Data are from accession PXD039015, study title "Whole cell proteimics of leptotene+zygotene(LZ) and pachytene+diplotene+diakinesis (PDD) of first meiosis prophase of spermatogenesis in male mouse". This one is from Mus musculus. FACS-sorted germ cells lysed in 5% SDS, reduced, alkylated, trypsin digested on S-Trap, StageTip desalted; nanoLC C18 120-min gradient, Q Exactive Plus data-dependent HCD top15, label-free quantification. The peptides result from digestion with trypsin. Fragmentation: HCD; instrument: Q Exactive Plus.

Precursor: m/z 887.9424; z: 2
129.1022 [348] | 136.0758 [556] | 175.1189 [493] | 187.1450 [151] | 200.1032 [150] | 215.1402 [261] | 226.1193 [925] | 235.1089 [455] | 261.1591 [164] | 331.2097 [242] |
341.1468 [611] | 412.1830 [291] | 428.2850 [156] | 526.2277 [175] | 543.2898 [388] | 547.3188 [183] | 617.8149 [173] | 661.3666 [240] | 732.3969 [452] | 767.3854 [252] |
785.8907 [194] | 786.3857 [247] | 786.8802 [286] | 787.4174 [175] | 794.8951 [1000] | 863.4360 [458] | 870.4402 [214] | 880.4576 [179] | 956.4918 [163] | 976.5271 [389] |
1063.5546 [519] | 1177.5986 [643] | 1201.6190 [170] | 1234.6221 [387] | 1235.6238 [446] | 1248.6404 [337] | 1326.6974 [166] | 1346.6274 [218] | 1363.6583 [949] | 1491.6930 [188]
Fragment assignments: y1 +R 175.1189, y5 547.3188, y6 +N 661.3666, y7 +A 732.3969, y8 +M 863.4360, y9 +L 976.5271, y10 +S 1063.5546, y11 +N 1177.5986, y12 +A 1248.6404, y13 +D 1363.6583, y14 +Q 1491.6930, y15²⁺ +P 794.8951, y13-NH3 1346.6274, y15-H2O²⁺ 785.8907, y15-NH3²⁺ 786.3857, TL-CO internal 187.1450, TL internal 215.1402, PQ internal 226.1193, PQD internal 341.1468, PQDA internal 412.1830, PQDAN internal 526.2277, y15-NH3²⁺ M+1 786.8802
First choice: VSPQDANSLMANGTLTR (prob. 99%)
Modified residues: none
Elemental formula: C72H123N23O27S
Monoisotopic mass: 1773.8679 Da
Precursor mass error: +1.3 ppm
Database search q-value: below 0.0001
Measured neutral mass: 1773.870 Da
Order taken from the database: V1-S2, G13-T16